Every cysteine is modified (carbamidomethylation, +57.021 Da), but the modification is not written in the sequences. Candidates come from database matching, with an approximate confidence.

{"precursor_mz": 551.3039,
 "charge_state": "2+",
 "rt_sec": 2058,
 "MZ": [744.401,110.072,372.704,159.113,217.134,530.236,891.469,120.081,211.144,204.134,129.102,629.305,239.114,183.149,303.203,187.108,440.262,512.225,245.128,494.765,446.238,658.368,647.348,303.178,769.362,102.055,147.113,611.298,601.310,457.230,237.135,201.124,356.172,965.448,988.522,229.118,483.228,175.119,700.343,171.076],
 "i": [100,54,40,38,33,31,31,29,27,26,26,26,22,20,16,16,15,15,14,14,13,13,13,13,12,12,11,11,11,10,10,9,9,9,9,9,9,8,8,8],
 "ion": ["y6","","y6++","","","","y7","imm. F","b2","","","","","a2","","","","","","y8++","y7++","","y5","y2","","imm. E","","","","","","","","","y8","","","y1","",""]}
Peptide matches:
  LPFPSKEQR 99%
Mods: none
Formula: C50H80N14O14
Monoisotopic mass: 1100.5978 Da
Precursor mass error: -4.2 ppm
Share of listed intensity explained: 41%
Bonds covered: 6 of 8
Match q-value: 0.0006
Specificity: one end was not made by the enzyme
Stretches of unproven order: S5-E7

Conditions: The enzyme used for digestion was trypsin. Acquisition instrument: Q Exactive HF-X.